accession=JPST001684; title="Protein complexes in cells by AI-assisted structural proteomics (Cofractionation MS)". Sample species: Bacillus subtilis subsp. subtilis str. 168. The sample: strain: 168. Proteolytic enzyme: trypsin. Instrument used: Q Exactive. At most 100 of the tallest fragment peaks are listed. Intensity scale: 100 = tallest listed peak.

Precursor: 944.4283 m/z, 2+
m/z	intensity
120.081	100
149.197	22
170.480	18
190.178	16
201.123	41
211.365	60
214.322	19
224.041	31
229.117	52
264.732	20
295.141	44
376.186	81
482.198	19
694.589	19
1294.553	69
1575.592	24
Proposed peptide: DIFFAPNQNGASNSDYK (prob. 60%)
Precursor neutral mass: 1886.842 Da
Peaks accounted for:
120.081,immonium F
201.123,a2
229.117,b2
376.186,b3
1294.553,y12